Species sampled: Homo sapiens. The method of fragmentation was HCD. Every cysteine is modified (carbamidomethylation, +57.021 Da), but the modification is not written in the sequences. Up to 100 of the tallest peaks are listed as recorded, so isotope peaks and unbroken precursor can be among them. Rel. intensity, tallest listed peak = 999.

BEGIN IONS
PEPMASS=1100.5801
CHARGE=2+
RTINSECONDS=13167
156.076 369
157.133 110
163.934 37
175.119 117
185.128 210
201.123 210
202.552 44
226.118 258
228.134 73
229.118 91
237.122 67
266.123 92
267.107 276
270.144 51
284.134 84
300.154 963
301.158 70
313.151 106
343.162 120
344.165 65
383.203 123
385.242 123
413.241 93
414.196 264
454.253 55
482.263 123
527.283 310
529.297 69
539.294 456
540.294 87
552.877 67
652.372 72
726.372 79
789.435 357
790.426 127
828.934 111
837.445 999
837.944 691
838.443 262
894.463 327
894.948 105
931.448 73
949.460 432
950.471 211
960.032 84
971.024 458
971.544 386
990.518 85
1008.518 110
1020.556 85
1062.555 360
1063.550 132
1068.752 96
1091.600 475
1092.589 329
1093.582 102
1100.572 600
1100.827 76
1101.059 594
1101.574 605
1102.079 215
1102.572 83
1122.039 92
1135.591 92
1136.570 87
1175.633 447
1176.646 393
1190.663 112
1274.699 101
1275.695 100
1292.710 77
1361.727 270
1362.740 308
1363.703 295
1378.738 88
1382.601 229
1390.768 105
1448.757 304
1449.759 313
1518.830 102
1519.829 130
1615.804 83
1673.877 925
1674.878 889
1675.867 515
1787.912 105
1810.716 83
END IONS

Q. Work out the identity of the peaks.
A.
- y1, 156.076
- y2, 284.134
- y3, 383.203
- y4, 482.263
- y5, 539.294
- y6, 652.372
- y7, 789.435
- y8, 949.460
- y9, 1062.555
- y10, 1175.633
- y11, 1274.699
- y12, 1361.727
- y13, 1448.757
- y15, 1673.877
- y15^2+, 837.445
- y16, 1787.912
- y16^2+, 894.463
- y18^2+, 1008.518
- b2, 185.128
- b3, 300.154
- b4, 413.241
- b5, 527.283
- y2-H2O, 266.123
- y2-NH3, 267.107
- y15-NH3^2+, 828.934
- a2, 157.133
- a4, 385.242
- prec^2+, 1100.572
- int LD-CO, 201.123
- int PQ, 226.118
- int IN, 228.134
- int LD, 229.118
- int PQS, 313.151
- int DIN, 343.162
- b3 isotope, 301.158
- y5 isotope, 540.294
- y15^2+ isotope, 837.944
- y15^2+ 2nd isotope, 838.443
- y8 isotope, 950.471
- y9 isotope, 1063.550
- y10 isotope, 1176.646
- y11 isotope, 1275.695
- y12 isotope, 1362.740
- y13 isotope, 1449.759
- y15 isotope, 1674.878
- y15 2nd isotope, 1675.867

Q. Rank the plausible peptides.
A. ALDINPQSSVLLCHIGVVQH
How sure: confident

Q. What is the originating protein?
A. Cell division cycle protein 27 homolog (CDC27, P30260), residues 661 to 680.

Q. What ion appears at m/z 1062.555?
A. m/z 1062.555 is identified as y9, representing the last 9 residues (LCHIGVVQH), charge 1+.

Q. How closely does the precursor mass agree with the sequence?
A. That is an error of -0.6 ppm, since the calculated m/z is 1100.5808.

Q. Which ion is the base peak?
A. Ion: y15^2+. m/z: 837.445. Corresponds to the last 15 residues (PQSSVLLCHIGVVQH), charge 2+.